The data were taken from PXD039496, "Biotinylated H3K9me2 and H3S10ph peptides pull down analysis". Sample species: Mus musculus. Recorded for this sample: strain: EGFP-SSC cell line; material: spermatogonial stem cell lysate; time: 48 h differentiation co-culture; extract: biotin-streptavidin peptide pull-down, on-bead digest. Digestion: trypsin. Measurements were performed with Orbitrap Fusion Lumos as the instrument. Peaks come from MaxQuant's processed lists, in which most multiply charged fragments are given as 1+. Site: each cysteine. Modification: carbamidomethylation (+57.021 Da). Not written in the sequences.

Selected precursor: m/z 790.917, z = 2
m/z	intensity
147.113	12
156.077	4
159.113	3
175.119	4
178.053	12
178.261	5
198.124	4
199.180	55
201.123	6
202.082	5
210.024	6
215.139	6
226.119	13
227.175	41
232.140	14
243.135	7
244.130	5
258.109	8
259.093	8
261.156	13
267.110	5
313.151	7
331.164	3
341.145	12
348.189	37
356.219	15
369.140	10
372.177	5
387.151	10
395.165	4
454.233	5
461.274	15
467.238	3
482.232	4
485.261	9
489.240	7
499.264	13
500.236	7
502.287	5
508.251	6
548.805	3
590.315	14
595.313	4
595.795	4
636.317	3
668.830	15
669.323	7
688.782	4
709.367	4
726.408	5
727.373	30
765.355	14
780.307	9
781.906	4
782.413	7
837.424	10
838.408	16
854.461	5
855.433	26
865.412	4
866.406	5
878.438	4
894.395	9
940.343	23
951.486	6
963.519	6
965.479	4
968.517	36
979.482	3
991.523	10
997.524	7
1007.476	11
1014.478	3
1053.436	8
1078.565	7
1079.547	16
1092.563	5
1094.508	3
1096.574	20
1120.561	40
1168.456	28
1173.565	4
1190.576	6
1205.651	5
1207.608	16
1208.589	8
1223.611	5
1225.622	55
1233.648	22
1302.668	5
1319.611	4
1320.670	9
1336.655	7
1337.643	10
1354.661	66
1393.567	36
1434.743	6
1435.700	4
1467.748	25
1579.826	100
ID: unidentified